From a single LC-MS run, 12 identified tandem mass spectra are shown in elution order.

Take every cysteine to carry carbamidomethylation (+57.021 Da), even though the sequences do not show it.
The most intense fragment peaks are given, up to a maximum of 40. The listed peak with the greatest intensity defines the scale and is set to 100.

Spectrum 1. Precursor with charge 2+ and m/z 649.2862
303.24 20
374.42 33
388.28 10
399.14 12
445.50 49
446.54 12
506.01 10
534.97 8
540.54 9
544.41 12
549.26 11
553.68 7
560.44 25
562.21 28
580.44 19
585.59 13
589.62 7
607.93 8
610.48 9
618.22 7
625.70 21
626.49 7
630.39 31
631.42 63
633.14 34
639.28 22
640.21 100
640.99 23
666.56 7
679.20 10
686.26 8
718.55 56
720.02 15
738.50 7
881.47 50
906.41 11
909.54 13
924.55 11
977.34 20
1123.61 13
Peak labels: y2 303.24, y3 374.42, y4 445.50, y5 560.44, y7 718.55, y8 881.47, y9²⁺ 506.01, b5 580.44, b7 738.50, b9 924.55, b11 1123.61, y10-H2O²⁺ 540.54, precursor-H2O²⁺ 640.21, y4+i 446.54
Best candidate: EASEYASDAAQR
How sure: high
Bond coverage: 8 of 11

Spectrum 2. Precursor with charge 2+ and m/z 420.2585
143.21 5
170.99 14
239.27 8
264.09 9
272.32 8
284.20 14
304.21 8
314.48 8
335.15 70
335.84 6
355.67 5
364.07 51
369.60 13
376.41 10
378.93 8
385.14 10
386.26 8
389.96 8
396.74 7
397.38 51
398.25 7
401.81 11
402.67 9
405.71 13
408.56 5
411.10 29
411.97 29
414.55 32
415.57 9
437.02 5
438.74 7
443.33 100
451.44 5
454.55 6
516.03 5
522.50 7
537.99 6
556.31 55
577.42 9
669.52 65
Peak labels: y2 272.32, y4 443.33, y5 556.31, y6 669.52, y6²⁺ 335.15, y7²⁺ 385.14, b2 170.99, b3 284.20, b4 397.38, a2 143.21, precursor-H2O²⁺ 411.10, b4+i 398.25
Best candidate: AVIIGNPR
How sure: high
Bond coverage: 5 of 7

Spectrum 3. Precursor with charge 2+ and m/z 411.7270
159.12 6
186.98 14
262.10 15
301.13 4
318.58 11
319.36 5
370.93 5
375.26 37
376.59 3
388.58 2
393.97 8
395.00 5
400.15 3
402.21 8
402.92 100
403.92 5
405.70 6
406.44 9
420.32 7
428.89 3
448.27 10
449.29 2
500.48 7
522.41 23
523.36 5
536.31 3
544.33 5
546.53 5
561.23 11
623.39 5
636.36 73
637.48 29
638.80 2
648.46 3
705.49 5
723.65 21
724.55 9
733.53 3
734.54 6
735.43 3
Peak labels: y2 262.10, y3 375.26, y4 522.41, y5 636.36, y5²⁺ 318.58, y6 723.65, b2 186.98, b3 301.13, b4 448.27, b5 561.23, b6 648.46, y6-H2O 705.49, b5-NH3 544.33, a2 159.12, precursor-H2O²⁺ 402.92, b4+i 449.29, y4+i 523.36, y5+i 637.48, y6+i 724.55
Best candidate: VSNFLSR
How sure: high
Bond coverage: 6 of 6

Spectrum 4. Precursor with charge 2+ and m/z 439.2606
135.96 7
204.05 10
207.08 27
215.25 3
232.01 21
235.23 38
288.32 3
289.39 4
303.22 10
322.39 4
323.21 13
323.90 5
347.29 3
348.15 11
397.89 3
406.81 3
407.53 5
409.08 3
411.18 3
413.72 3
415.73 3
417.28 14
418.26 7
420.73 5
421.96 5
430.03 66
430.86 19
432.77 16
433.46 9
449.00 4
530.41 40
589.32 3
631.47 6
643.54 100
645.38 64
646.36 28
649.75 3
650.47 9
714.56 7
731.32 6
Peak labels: y3 289.39, y4 417.28, y5 530.41, y6 643.54, y6²⁺ 322.39, y7 714.56, b2 235.23, b3 348.15, b5 589.32, a2 207.08, precursor-H2O²⁺ 430.03
Best candidate: YAIIQAAK
How sure: high
Bond coverage: 5 of 7

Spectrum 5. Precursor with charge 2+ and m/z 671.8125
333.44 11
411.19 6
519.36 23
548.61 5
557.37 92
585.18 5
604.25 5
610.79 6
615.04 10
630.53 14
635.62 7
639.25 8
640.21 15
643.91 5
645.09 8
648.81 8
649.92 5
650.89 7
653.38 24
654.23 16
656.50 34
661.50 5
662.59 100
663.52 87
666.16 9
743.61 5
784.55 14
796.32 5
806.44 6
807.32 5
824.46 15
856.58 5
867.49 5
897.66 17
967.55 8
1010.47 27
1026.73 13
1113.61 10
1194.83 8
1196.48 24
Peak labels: y2 333.44, y3 519.36, y4 656.50, y5 784.55, y6 897.66, y7 1026.73, y8 1113.61, y8²⁺ 557.37, y9²⁺ 615.04, b7 824.46, b8 1010.47, b9 1196.48, b7-H2O 806.44, precursor-H2O²⁺ 662.59
Best candidate: NDSELQHWWK
How sure: high
Bond coverage: 9 of 9

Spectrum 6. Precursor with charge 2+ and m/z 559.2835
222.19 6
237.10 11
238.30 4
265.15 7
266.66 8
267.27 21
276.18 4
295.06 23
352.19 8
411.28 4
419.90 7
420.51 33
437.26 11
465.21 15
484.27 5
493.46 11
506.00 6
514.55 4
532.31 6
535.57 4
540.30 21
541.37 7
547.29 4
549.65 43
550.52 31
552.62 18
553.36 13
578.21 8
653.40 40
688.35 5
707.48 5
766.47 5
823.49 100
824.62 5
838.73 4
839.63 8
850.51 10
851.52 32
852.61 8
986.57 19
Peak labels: y3 411.28, y4 540.30, y5 653.40, y6 766.47, y7 823.49, y8 986.57, b2 295.06, b3 352.19, b4 465.21, b5 578.21, b6 707.48, a2 267.27, a4 437.26, y4+i 541.37, y7+i 824.62
Best candidate: MYGLIETYK
How sure: high
Bond coverage: 6 of 8

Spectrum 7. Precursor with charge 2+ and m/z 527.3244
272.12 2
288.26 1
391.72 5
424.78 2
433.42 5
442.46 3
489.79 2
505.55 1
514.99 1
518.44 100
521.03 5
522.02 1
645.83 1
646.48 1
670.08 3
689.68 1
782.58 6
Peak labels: y2 288.26, y7 782.58, y7²⁺ 391.72, y8²⁺ 442.46, y8-H2O²⁺ 433.42, precursor-H2O²⁺ 518.44
Best candidate: IGTPVALNLR
How sure: fairly high
Bond coverage: 3 of 9

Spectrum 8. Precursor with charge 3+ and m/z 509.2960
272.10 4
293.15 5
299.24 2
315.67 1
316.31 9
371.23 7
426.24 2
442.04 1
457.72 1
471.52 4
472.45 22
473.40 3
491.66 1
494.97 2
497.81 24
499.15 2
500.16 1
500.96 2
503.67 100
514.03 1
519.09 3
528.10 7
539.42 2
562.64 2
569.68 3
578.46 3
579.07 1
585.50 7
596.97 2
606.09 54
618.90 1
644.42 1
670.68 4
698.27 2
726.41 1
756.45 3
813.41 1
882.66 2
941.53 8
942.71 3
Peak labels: y2 272.10, y4 472.45, y5 585.50, y11²⁺ 606.09, y12²⁺ 670.68, b2 316.31, b8 941.53, b8²⁺ 471.52, b9²⁺ 528.10, b10²⁺ 578.46, y11-H2O²⁺ 596.97, b9-H2O²⁺ 519.09, precursor-H2O³⁺ 503.67, y4+i 473.40, b8+i 942.71
Best candidate: WESIKPTVITVPR
How sure: high
Bond coverage: 6 of 12

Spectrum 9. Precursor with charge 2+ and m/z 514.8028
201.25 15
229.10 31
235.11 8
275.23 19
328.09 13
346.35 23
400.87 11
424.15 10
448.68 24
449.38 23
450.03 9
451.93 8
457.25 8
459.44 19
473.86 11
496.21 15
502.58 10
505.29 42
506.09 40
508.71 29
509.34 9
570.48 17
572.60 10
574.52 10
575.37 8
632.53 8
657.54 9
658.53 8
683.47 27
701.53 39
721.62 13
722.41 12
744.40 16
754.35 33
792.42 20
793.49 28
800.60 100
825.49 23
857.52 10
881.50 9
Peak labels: y3 275.23, y4 346.35, y5 459.44, y6 572.60, y7 701.53, y8 800.60, y8²⁺ 400.87, b2 229.10, b4 457.25, b5 570.48, b6 683.47, b7 754.35, b8 825.49, a2 201.25
Best candidate: DIVELIAAGK
How sure: high
Bond coverage: 7 of 9

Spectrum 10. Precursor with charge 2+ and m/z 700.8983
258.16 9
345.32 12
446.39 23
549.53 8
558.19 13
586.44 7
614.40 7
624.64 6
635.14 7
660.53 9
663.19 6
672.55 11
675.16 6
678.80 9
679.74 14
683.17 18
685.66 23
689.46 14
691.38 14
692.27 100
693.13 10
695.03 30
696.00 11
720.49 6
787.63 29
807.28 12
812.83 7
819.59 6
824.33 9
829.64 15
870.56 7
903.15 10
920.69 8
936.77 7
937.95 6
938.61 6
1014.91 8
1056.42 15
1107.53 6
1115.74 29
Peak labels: y3 345.32, y4 446.39, y6 672.55, y7 787.63, y10 1115.74, b5 614.40, y10-H2O²⁺ 549.53, b8-NH3 938.61, a2 258.16, a5 586.44, precursor-H2O²⁺ 692.27
Best candidate: WVTNLDLLTGLR
How sure: high
Bond coverage: 5 of 11

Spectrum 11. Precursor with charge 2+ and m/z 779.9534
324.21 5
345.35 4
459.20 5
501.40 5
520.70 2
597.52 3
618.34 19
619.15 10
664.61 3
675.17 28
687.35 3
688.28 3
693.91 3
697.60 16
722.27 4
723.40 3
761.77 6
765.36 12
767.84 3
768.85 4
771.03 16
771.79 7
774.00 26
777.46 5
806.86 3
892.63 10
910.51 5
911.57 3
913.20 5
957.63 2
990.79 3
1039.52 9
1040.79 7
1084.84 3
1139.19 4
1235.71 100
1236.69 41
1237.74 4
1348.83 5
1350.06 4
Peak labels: y3 345.35, y5 501.40, y6 664.61, y7 777.46, y8 892.63, y9 1039.52, y11 1235.71, y11²⁺ 618.34, y12 1348.83, y12²⁺ 675.17, b3 324.21, b9-H2O 1040.79, precursor-H2O²⁺ 771.03, y11+i 1236.69
Best candidate: IPIPVFDLYGVGLR
How sure: high
Bond coverage: 8 of 13

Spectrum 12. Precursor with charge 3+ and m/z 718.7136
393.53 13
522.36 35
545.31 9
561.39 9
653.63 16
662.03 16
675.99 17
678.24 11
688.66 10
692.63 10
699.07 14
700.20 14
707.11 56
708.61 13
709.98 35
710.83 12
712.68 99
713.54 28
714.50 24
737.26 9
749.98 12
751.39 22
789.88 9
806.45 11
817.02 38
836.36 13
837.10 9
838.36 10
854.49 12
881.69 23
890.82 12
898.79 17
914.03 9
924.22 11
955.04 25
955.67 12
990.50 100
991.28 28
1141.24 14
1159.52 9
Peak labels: y3 393.53, y4 522.36, y5 653.63, b6 692.63, b15²⁺ 817.02, b16²⁺ 881.69, b18²⁺ 990.50
Best candidate: LNYTEAVALIATQIMEFAR
How sure: fairly high
Bond coverage: 5 of 18

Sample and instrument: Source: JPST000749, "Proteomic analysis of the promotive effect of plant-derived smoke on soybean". Sample details: organism: Glycine max (soybean). The enzyme used for digestion was trypsin. The spectra were recorded on LTQ Orbitrap. Fragment tolerance: 0.5 m/z.